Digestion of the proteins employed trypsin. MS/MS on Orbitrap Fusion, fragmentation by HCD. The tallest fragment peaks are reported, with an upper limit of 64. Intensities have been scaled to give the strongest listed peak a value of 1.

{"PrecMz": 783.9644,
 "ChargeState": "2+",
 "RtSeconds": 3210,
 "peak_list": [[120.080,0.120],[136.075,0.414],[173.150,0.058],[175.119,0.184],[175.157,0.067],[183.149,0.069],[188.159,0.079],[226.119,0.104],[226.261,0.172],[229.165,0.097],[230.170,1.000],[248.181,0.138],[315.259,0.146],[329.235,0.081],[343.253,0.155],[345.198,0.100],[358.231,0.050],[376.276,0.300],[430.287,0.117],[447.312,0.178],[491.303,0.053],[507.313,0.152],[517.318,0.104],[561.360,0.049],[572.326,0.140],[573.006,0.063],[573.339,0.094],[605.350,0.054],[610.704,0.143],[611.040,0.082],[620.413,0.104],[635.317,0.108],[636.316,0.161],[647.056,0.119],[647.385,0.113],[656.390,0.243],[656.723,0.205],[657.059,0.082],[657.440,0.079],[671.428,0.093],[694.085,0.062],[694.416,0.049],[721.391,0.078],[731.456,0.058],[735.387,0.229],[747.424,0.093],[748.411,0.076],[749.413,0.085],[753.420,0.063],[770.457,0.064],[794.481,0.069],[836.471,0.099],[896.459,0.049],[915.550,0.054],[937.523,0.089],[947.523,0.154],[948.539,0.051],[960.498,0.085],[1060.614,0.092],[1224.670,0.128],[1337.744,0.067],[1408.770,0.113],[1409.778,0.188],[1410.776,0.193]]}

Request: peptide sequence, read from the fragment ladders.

Precursor m/z = 783.9644, charge = 2+, neutral mass = 1565.914 Da.

Start at 19.018 (water plus a proton) and follow the y series from the C-terminus:
y1 376.276: +357.258 = K(+229.16)
y2 507.313: +131.037 = M
y3 620.413: +113.100 = L/I
y5 836.471: +216.058 = maybe D + T, or E + S; order not shown
y6 937.523: +101.052 = T
y ion 1224.670: +287.147 = maybe M + R; order not shown
From the end of the y ladder to the whole peptide (MH+): 342.25 = L/I with the terminal +229.16

Here is the b series, read from the N-terminus and starting from a proton (1.007):
b1 343.253: +342.246 = L/I with the terminal +229.16
b2 430.287: +87.034 = S
b3 517.318: +87.031 = S
b5 731.456: +214.138 = maybe L/I + T; order not shown
b7 947.523: +216.067 = maybe D + T, or E + S; order not shown
b8 1060.614: +113.091 = L/I
From the last b ion to the whole peptide (MH+ - H2O): 488.30 = maybe K(+229.16) + M; order not shown

The complement of y 937.523 lies 113.09 from b 517.318: L/I

Reading, N- to C-terminus: [+229.1629]-LSSLT[216.067 Da]LMK[+229.1629] (unresolved stretches are given as masses). Mass does not tell L from I, so L stands for either.

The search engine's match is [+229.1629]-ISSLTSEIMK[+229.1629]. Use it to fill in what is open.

216.067 Da is SE, whose residues add up to 216.075.
Calculated mass 1565.910 Da; observed 1565.914 Da.

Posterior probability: 0.99
Peak annotations:
tag ion	230.170
y1	376.276
b1	343.253
b7	947.523
y2	507.313
a1	315.259
y9	1224.670
b2	430.287
b3	517.318
y3	620.413
y5	836.471
b8	1060.614
y6	937.523
b5	731.456